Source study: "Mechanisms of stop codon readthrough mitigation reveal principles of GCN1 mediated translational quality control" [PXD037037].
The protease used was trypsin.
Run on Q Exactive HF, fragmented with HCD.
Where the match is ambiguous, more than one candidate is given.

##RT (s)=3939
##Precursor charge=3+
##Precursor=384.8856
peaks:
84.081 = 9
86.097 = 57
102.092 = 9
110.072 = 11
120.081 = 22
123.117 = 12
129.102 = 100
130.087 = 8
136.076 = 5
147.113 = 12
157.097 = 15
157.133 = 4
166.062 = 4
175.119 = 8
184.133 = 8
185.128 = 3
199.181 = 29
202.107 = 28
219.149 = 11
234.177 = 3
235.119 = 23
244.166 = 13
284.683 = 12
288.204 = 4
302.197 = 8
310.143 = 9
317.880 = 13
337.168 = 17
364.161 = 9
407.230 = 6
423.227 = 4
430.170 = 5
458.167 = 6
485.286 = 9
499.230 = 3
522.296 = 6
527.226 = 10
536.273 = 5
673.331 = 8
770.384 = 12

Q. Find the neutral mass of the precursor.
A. Neutral mass: 1151.635 Da; formula: (m/z − 1.00728) × 3.

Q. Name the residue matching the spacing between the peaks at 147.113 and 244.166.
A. The observed gap, 97.053, agrees with the residue mass of proline (P), 97.053.

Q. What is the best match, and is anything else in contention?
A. GVLLPHEYPK
ID confidence: secure, 99%
Also possible: none in contention

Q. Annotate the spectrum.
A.
m/z 147.113: y1 +K
m/z 244.166: y2 +P
m/z 407.230: y3 +Y
m/z 536.273: y4 +E
m/z 673.331: y5 +H
m/z 337.168: y5(2+)
m/z 770.384: y6 +P
m/z 157.097: b2 +GV
m/z 130.087: y1-NH3
m/z 129.102: a2
m/z 235.119: int. PH
m/z 364.161: int. PHE
m/z 430.170: int. HEY
m/z 527.226: int. PHEY
m/z 84.081: Imm-K-NH3
m/z 86.097: Imm-L/I
m/z 110.072: Imm-H
m/z 136.076: Imm-Y